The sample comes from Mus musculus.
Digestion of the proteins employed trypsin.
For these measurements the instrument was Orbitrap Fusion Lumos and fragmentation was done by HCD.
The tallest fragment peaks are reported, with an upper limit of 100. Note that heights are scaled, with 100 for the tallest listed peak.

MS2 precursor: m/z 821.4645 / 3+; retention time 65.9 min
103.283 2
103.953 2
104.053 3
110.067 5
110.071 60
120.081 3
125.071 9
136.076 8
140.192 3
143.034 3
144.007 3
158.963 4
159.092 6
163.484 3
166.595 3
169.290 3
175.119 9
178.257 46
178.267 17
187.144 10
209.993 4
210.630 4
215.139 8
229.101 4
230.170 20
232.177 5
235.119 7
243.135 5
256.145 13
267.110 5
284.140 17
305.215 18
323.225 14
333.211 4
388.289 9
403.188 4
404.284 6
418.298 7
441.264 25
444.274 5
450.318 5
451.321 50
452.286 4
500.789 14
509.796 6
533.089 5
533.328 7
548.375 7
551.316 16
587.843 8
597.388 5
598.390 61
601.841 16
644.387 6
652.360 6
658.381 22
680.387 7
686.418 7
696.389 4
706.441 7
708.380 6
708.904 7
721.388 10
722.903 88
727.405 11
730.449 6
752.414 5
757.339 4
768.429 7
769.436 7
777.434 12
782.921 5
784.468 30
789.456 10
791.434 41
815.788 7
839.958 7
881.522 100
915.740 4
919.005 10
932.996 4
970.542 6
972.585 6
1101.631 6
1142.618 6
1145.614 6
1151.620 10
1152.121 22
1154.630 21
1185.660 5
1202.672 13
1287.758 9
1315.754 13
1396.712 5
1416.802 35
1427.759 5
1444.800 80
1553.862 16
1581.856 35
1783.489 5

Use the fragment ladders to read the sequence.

Precursor m/z = 821.4645, charge = 3+, neutral mass = 2461.372 Da.

y series (read from the C-terminus; start 19.018, water plus a proton):
y1 451.321: +432.303 = K(+304.21)
y2 598.390: +147.069 = F
y3 784.468: +186.078 = W
y4 881.522: +97.054 = P
The last y ion falls 1580.86 short of MH+, which corresponds to a gap, not read here

Stepping through the b ions from the N-terminus, beginning from a proton (1.007):
b1 418.298: +417.291 = L/I with the terminal +304.21
b? 972.585: +554.287 = a gap, not read here
b? 1101.631: +129.046 = E
b? 1202.672: +101.041 = T
b? 1315.754: +113.082 = L/I
b? 1444.800: +129.046 = E
b? 1581.856: +137.056 = H

Combined: (+304.21)-L(554.287 Da)ETLEHPWFK(+304.21). These steps give only the mass of each gap. Mass does not tell L from I, so L stands for either.

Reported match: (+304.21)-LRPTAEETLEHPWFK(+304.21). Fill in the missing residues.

Gap 554.287 -> RPTAE (554.281)
The whole peptide comes to 2461.361 Da, against 2461.372 measured.

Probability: 99%
Fragment annotation:
- 881.522: y4
- 722.903: b10^2+
- 1444.800: b10
- 598.390: y2
- 110.071: imm H
- 451.321: y1
- 791.434: b11^2+
- 1581.856: b11
- 1416.802: a10
- 784.468: y3
- 441.264: y4^2+
- 658.381: b9^2+
- 305.215: tag ion
- 284.140: int PW
- 601.841: b8^2+
- 1553.862: a11
- 551.316: b7^2+
- 256.145: int PW-CO
- 1202.672: b8
- 1315.754: b9
- 187.144: int TL-CO
- 1287.758: a9
- 215.139: int TL
- 235.119: int HP
- 815.788: prec-NH3^3+
- 839.958: b12^2+
- 418.298: b1
- 972.585: b6
- 159.092: imm W
- 1101.631: b7
- 509.796: y5^2+
- 782.921: b11-NH3^2+
- 1427.759: b10-NH3
- 267.110: int EH
- 243.135: int LE
- 932.996: b13^2+
- 120.081: imm F